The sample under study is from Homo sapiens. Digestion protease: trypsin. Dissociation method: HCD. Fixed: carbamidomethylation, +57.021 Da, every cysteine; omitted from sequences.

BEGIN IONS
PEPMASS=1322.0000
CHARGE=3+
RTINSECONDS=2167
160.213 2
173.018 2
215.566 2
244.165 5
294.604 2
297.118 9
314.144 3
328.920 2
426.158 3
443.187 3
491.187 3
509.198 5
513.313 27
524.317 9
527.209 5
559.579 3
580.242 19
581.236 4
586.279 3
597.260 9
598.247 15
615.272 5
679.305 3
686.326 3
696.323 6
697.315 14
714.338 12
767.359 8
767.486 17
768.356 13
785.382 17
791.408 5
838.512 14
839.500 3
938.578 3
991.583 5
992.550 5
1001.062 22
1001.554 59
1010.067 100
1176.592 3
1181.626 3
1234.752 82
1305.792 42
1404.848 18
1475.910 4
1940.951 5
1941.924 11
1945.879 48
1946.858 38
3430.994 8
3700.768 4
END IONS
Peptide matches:
- FFDANYDGKDYDPVAARQGQETAVAPSLVAPALNKPK, 60%
Precursor neutral mass: 3962.978 Da
Peak assignments:
244.165 y2
767.486 y7
838.512 y8
1234.752 y12
1305.792 y13
1404.848 y14
1475.910 y15
1010.067 y20++
1945.879 b17
1001.062 y20-H2O++
1001.554 y20-NH3++
314.144 int QGQ
443.187 int QGQE
524.317 int PALNK